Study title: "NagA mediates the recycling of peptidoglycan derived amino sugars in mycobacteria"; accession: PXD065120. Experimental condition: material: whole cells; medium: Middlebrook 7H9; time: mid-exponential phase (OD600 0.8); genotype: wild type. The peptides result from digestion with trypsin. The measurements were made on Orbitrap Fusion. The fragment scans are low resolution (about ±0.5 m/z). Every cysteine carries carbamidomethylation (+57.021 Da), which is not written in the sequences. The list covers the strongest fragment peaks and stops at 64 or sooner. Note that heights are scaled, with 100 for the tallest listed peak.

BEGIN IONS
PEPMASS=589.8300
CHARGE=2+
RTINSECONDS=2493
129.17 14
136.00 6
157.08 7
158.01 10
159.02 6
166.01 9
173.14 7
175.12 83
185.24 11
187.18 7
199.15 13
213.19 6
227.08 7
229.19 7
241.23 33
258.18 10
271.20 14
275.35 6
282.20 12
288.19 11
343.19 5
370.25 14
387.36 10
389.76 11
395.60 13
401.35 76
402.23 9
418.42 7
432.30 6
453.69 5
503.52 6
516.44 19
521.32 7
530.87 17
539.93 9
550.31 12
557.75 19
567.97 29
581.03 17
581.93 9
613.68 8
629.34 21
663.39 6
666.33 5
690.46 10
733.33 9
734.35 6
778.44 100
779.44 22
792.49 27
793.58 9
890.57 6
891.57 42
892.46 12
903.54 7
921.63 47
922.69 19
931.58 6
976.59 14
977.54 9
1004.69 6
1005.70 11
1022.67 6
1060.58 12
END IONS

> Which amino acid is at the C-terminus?
The residue is arginine (R).

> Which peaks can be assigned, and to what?
136.00 [immonium Y] | 157.08 [y1-H2O] | 175.12 [y1] | 241.23 [b2-NH3] | 258.18 [b2] | 271.20 [y2-NH3] | 288.19 [y2] | 370.25 [b3-NH3] | 387.36 [b3] | 389.76 [b6²⁺] | 401.35 [y3] | 402.23 [y3 iso1] | 516.44 [y4] | 550.31 [b4] | 581.03 [p-H2O²⁺] | 629.34 [y5] | 663.39 [b5] | 778.44 [b6] | 779.44 [b6 iso1] | 792.49 [y6] | 793.58 [y6 iso1] | 891.57 [b7] | 892.46 [b7 iso1] | 903.54 [y7-H2O] | 921.63 [y7] | 922.69 [y7 iso1] | 976.59 [a8] | 1004.69 [b8] | 1060.58 [y8-NH3]

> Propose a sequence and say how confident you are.
TREYIDIIR
Chance of being right: 99%
Next best: nothing close

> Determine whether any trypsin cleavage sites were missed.
It contains 1, located after R2.

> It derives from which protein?
FMN-dependent monooxygenase (MSMEG_5920, A0R4Q8), residues 116 to 124.

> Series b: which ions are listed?
b2, b3, b4, b5, b6, b7 and b8.

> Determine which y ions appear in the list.
y1, y2, y3, y4, y5, y6 and y7.